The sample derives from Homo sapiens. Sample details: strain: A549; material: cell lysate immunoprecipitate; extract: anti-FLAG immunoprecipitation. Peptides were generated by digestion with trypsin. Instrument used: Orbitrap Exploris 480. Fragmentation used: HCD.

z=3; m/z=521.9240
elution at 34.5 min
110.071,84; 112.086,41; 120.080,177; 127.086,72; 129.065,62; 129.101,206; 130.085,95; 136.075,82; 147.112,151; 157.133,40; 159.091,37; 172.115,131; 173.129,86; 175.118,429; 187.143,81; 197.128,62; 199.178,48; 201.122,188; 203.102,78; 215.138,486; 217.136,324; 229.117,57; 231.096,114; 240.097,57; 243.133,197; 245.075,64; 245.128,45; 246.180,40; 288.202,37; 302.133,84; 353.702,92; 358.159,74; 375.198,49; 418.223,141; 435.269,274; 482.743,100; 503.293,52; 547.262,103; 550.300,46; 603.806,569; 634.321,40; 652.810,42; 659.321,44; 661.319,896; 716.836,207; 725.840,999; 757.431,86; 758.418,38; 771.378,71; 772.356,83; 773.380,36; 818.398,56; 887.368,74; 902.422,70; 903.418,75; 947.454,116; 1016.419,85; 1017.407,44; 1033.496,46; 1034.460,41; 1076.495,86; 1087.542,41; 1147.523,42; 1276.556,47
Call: IEDLEEERDFLR (0.99)
Elemental formula: C67H106N18O25 | Calculated mass: 1562.7577 Da | Backbone bonds with an ion: 11 of 11 | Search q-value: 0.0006 | Protein match: Coiled-coil domain-containing protein 106 (CCDC106, Q9BWC9) | Protein positions: 79-90 | Species: Homo sapiens | Residues whose order the peaks leave open: none
Peak labels:
mz,ion
112.086,immonium R-NH3
120.080,immonium F
175.118,y1
201.122,int(DL-CO)
215.138,a2
229.117,int(DL)
243.133,b2
245.075,int(ED)
288.202,y2
353.702,y5++
358.159,b3
418.223,y6++
435.269,y3
482.743,y7++
547.262,y8++
550.300,y4
603.806,y9++
652.810,y10-NH3++
661.319,y10++
716.836,y11-H2O++
725.840,y11++
947.454,y7-NH3
1076.495,y8-NH3
1276.556,b10